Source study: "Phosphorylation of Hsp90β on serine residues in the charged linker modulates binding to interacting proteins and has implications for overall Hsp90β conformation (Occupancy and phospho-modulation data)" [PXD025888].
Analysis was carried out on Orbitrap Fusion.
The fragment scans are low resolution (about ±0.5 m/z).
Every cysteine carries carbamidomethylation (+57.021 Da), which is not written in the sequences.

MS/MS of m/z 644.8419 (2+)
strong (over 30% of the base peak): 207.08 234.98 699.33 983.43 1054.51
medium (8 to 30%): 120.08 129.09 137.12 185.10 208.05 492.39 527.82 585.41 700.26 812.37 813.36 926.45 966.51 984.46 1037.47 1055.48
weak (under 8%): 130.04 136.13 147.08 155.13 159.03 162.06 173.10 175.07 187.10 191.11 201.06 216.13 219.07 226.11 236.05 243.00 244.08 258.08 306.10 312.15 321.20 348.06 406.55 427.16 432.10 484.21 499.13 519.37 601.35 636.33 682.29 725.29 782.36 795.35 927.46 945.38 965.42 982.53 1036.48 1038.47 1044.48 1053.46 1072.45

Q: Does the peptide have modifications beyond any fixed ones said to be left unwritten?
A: Yes. Mods: a heavy SILAC label on K10 and a heavy SILAC label on R11.

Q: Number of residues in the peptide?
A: 11 residues long.

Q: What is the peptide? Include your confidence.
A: SFAGNLNTYK(+8)R(+10) (high, 99%)

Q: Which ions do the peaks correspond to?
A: 120.08 [Imm-F]; 136.13 [Imm-Y]; 185.10 [y1]; 207.08 [a2]; 234.98 [b2]; 306.10 [b3]; 321.20 [y2]; 484.21 [y3]; 492.39 [y8++]; 527.82 [y9++]; 585.41 [y4]; 601.35 [y10++]; 682.29 [y5-NH3]; 699.33 [y5]; 700.26 [y5 isotope]; 795.35 [y6-NH3]; 812.37 [y6]; 813.36 [y6 isotope]; 926.45 [y7]; 927.46 [y7 isotope]; 965.42 [y8-H2O]; 966.51 [y8-NH3]; 983.43 [y8]; 984.46 [y8 isotope]; 1036.48 [y9-H2O]; 1037.47 [y9-NH3]; 1038.47 [y9-NH3 isotope]; 1054.51 [y9]; 1055.48 [y9 isotope]

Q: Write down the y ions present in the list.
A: y1, y2, y3, y4, y5, y6, y7, y8, y9 and y10.

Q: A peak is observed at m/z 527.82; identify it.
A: The ion y9++ accounts for m/z 527.82: the last 9 residues (AGNLNTYKR), charge 2+.

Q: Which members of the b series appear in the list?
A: b2 and b3.

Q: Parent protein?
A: ATP-dependent 6-phosphofructokinase, platelet type (PFKP, Q01813), residues 386 to 396.